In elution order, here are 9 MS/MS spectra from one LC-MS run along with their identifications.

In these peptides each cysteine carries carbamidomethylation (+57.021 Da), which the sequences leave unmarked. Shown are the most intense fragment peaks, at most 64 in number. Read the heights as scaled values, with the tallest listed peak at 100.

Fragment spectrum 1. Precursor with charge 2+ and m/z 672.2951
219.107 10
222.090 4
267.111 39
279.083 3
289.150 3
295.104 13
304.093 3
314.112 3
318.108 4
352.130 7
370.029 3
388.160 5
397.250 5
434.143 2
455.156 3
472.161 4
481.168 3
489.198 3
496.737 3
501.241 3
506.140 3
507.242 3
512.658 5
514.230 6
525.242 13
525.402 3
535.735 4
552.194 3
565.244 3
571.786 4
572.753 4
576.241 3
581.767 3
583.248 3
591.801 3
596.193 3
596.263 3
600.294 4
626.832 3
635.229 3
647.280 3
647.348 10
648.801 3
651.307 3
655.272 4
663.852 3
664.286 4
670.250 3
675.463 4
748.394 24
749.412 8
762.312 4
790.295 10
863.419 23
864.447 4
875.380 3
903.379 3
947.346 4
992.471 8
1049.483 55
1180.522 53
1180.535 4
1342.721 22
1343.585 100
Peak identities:
mz,ion
397.250,y3 +HIK
647.348,y5 +SY
748.394,y6 +T
863.419,y7 +D
992.471,y8 +E
496.737,y8(2+)
1049.483,y9 +G
525.242,y9(2+)
1180.535,y10 +M
295.104,b2 +YM
352.130,b3 +G
481.168,b4 +E
596.193,b5 +D
947.346,b8 +TSY
581.767,y10-18(2+)
267.111,a2
1343.585,prec
318.108,internal-MGE
388.160,internal-SYH
501.241,internal-SYHI
Suggested sequence: YMGEDTSYHIK, very strong

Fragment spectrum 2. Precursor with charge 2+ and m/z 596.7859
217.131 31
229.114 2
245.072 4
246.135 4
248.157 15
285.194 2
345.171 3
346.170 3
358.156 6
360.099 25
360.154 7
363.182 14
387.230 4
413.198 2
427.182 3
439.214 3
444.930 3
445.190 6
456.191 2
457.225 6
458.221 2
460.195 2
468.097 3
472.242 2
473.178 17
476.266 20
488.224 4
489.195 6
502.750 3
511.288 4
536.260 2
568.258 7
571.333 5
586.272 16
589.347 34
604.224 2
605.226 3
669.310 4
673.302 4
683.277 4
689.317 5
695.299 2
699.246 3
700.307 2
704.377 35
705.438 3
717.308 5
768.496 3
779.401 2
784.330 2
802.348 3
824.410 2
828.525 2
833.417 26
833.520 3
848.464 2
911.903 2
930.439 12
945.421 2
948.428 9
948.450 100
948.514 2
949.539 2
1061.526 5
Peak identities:
mz,ion
248.157,y2 +TK
363.182,y3 +D
476.266,y4 +I
589.347,y5 +L
704.377,y6 +D
833.417,y7 +E
948.450,y8 +D
1061.526,y9 +I
360.154,b3 +MID
489.195,b4 +E
604.224,b5 +D
717.308,b6 +L
945.421,b8 +ID
345.171,y3-18
571.333,y5-18
930.439,y8-18
217.131,a2
229.114,internal-ID
358.156,internal-IDE
360.099,internal-DED
457.225,internal-DLID
Suggested sequence: MIDEDLIDTK, very strong

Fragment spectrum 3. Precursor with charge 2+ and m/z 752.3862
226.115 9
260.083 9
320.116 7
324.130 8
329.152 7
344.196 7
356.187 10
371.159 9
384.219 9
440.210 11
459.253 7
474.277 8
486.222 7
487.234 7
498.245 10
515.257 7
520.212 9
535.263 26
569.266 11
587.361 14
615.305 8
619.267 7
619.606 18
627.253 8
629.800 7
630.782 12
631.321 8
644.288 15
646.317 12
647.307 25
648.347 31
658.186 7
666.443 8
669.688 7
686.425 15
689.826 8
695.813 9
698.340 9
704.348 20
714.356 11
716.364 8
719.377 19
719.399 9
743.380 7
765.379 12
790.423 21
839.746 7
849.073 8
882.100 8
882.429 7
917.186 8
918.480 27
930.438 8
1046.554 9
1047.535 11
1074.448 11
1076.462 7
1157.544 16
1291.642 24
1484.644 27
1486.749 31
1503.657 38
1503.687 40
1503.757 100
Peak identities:
mz,ion
535.263,y4
648.347,y5 +I
719.377,y6 +A
790.423,y7 +A
918.480,y9 +GA
1046.554,y11 +GA
1291.642,y13 +MN
646.317,y13(2+)
344.196,b3 +IVM
515.257,b5 +NG
714.356,b8 +AGA
631.321,y5-17
498.245,b5-17
569.266,b6-17
743.380,prec-18(2+)
Suggested sequence: IVMNGAGAAAISICR, very strong

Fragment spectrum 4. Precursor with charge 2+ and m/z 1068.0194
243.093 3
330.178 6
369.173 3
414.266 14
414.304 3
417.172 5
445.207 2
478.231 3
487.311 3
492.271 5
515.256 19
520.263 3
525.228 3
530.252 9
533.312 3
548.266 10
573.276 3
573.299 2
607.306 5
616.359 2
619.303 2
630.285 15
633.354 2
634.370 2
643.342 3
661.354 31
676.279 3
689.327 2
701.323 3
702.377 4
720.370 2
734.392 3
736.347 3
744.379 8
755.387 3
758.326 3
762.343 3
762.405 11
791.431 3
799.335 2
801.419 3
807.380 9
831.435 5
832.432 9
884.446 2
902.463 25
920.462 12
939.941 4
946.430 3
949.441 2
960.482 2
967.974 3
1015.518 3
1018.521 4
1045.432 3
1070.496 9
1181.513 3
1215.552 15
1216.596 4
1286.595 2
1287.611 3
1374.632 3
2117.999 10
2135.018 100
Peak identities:
mz,ion
515.256,y4
630.285,y5 +D
946.430,y8 +STQ
1215.552,y11 +PAT
1286.595,y12 +A
967.974,y18(2+)
548.266,b5
661.354,b6 +I
762.405,b7 +T
920.462,b9 +SA
530.252,b5-18
643.342,b6-18
744.379,b7-18
831.435,b8-18
902.463,b9-18
2135.018,prec
Suggested sequence: AELSFITSAPATSTQDPNER, strong

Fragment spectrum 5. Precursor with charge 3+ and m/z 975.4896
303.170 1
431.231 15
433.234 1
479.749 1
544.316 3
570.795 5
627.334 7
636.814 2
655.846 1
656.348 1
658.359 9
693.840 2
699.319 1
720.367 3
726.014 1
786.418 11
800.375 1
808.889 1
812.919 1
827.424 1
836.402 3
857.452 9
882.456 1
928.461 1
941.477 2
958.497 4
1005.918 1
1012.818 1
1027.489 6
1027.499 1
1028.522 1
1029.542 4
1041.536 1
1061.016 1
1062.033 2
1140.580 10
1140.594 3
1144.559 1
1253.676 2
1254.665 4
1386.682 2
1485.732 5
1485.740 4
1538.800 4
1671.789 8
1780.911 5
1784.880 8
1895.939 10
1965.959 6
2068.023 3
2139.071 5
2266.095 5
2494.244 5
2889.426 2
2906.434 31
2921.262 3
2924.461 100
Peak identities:
mz,ion
431.231,y3 +QQR
544.316,y4 +I
658.359,y5 +N
786.418,y6 +Q
857.452,y7 +A
958.497,y8 +T
479.749,y8(2+)
1029.542,y9 +A
1144.559,y10 +D
636.814,y11(2+) +Q
1386.682,y12 +N
693.840,y12(2+)
1485.740,y13 +V
1671.789,y15 +GE
836.402,y15(2+)
1784.880,y16 +I
800.375,b8
1027.499,b10 +QV
1140.594,b11 +I
570.795,b11(2+)
1253.676,b12 +I
627.334,b12(2+)
655.846,b13(2+) +G
720.367,b14(2+) +E
1538.800,b15 +V
1780.911,b17 +NQ
1895.939,b18 +D
2068.023,b20 +AT
2139.071,b21 +A
2494.244,b24 +QNI
941.477,y8-17
1140.580,y21-17(2+)
882.456,b17-17(2+)
1061.016,b21-18(2+)
2924.461,prec
656.348,b13(2+)+i
Suggested sequence: DVVKDADGQVIIGEVNQDATAQNIQQR, very strong

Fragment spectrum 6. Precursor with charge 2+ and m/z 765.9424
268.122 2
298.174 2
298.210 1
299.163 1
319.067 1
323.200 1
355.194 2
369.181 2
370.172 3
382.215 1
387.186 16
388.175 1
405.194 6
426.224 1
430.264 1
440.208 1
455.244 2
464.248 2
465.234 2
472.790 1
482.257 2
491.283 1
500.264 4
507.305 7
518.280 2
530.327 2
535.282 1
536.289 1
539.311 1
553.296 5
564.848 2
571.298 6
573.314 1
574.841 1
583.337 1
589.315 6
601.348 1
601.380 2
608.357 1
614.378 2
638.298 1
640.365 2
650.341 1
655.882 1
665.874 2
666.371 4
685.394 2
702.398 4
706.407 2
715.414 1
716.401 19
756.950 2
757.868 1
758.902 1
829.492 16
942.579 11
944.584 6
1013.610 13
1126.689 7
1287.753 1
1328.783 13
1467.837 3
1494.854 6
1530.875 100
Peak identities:
mz,ion
601.380,y5
716.401,y6 +D
829.492,y7 +I
942.579,y8 +L
1013.610,y9 +A
507.305,y9(2+)
1126.689,y10 +I
614.378,y11(2+) +T
1328.783,y12 +T
715.414,y13(2+) +T
405.194,b4
518.280,b5 +I
589.315,b6 +A
702.398,b7 +L
655.882,y12-18(2+)
706.407,y13-18(2+)
387.186,b4-18
500.264,b5-18
571.298,b6-18
756.950,prec-18(2+)
1530.875,prec
298.210,internal-IAL
Suggested sequence: TTTTIALIDALNKR, very strong

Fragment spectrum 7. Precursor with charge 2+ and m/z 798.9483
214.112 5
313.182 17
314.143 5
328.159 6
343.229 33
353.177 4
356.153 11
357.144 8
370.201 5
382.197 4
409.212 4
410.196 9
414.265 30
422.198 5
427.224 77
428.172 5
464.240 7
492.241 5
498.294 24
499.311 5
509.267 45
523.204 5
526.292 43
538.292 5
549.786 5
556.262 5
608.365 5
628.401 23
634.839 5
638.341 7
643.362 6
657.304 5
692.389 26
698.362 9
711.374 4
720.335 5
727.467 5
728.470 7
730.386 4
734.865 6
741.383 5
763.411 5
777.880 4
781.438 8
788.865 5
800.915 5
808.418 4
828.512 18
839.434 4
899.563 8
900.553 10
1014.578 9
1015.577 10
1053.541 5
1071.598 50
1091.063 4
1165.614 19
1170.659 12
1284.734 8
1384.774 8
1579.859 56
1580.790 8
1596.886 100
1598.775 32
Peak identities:
mz,ion
343.229,y3 +PVK
414.265,y4 +A
628.401,y6 +TL
727.467,y7 +V
828.512,y8 +T
899.563,y9 +A
1014.578,y10 +D
1071.598,y11 +G
1170.659,y12 +V
1284.734,y13 +N
692.389,y14(2+) +V
313.182,b3 +VNV
427.224,b4 +N
526.292,b5 +V
409.212,b4-18
410.196,b4-17
509.267,b5-17
1165.614,b12-18
1596.886,prec
328.159,internal-NVN
1015.577,y10+i
Suggested sequence: VNVNVGDATVTLAPVK, very strong

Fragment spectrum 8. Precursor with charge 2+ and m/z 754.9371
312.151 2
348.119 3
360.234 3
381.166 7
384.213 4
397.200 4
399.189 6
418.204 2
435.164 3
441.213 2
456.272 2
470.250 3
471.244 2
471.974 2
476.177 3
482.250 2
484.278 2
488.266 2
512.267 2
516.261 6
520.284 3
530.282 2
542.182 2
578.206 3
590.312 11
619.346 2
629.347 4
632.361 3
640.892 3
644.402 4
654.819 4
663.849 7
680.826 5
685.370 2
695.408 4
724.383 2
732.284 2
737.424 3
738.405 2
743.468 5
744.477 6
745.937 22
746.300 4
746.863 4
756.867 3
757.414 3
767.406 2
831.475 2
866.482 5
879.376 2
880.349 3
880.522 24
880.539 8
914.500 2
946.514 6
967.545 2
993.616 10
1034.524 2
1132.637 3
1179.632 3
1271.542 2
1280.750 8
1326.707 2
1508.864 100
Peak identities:
mz,ion
644.402,y6
743.468,y7 +V
880.539,y8 +H
993.616,y9 +I
1280.750,y12 +TSV
640.892,y12(2+)
516.261,b5
629.347,b6 +I
632.361,y12-17(2+)
312.151,b3-18
399.189,b4-18
946.514,b9-18
1132.637,b11-18
488.266,a5
745.937,prec-18(2+)
1508.864,prec
Suggested sequence: DITSVIHVVSVALR, strong

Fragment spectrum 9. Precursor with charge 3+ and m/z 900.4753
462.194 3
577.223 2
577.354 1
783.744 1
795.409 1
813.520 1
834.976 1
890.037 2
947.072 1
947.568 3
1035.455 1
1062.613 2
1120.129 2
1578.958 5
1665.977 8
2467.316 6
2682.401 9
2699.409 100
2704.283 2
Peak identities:
mz,ion
813.520,y8
1578.958,y15
1665.977,y16 +S
890.037,y17(2+) +I
947.072,y18(2+) +N
2467.316,y23
462.194,b4
577.223,b5 +D
2699.409,prec
Suggested sequence: MTTQDTENISPQSLINIKPVTAAVK, strong

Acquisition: The protease used was trypsin.